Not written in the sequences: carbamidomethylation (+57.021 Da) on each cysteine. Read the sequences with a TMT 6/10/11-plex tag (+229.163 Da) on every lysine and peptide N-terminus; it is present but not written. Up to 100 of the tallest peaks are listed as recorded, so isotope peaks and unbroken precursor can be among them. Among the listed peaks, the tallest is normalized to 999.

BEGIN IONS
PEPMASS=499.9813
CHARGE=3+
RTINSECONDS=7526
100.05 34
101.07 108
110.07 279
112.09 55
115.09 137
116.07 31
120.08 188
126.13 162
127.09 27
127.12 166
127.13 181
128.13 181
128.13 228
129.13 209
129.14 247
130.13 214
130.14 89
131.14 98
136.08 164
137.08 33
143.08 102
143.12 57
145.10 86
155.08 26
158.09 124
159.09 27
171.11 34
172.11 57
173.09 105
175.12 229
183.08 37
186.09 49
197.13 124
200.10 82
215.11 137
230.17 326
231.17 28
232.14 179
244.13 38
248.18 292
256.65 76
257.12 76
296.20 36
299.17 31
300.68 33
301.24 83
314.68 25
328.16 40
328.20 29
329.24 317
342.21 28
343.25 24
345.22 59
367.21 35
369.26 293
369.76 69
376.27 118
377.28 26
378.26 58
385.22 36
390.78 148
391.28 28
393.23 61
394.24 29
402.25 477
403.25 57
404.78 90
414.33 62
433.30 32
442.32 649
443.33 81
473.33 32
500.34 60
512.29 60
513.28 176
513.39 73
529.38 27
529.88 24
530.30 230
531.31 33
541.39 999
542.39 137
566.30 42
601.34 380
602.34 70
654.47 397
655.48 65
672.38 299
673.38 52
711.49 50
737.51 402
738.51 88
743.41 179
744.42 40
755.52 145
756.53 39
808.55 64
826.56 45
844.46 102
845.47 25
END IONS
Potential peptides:
* VIVLTAAAQGIGR, confident
Modified residues: only the fixed ones; Chemical formula: C64[13C]4H121N18[15N]O18; Monoisotopic mass: 1496.9242 Da; Precursor mass error: -1.4 ppm; Matched intensity: 78%; Bond coverage: 12 of 12; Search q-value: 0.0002; Order not shown by the fragments: none
Annotated peaks: 541.39 [b3], 442.32 [b2], 402.25 [y4], 737.51 [b5-H2O], 654.47 [b4], 601.34 [y6], 230.17 [intact tag], 329.24 [b1], 672.38 [y7], 129.14 [tag reporter], 530.30 [y5], 175.12 [y1], 128.13 [tag reporter], 130.13 [tag reporter], 129.13 [tag reporter], 127.13 [tag reporter], 128.13 [tag reporter], 232.14 [y2], 743.41 [y8], 513.28 [y5-NH3], 127.12 [tag reporter], 126.13 [tag reporter], 755.52 [b5], 115.09 [AA-CO internal], 542.39 [b3 isotope], 215.11 [y2-NH3], 158.09 [y1-NH3], 101.07 [imm(Q)], 173.09 [TA internal], 143.08 [AA internal], 844.46 [y9], 131.14 [tag reporter], 130.14 [tag reporter], 738.51 [b5-H2O isotope], 145.10 [TA-CO internal], 301.24 [a1], 200.10 [AQ internal], 443.33 [b2 isotope], 257.12 [AQG internal], 513.39 [a3], 602.34 [y6 isotope], 655.48 [b4 isotope], 808.55 [b6-H2O], 414.33 [a2], 345.22 [y3], 172.11 [AQ-CO internal], 143.12 [GI-CO internal], 403.25 [y4 isotope], 112.09 [imm(R-NH3)], 673.38 [y7 isotope], 186.09 [QG internal], 826.56 [b6], 744.42 [y8 isotope], 328.16 [AAQG internal], 756.53 [b5 isotope], 244.13 [TAA internal], 385.22 [y4-NH3], 171.11 [GI internal], 531.31 [y5 isotope], 299.17 [QGI internal], 328.20 [y3-NH3], 231.17 [intact tag isotope], 155.08 [TA-H2O internal], 845.47 [y9 isotope]

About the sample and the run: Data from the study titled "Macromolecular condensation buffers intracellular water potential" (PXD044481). Taxonomy: Mus musculus. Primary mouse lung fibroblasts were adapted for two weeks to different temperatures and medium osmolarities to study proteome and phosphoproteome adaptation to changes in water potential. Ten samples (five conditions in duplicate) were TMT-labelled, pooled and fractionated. Experimental condition: material: primary lung fibroblasts; tmt channels: control, hypoosmotic, hyperosmotic, low temperature, high temperature (duplicates) mixed in one run. Digestion was done with trypsin. Data were collected with HCD fragmentation on Q Exactive.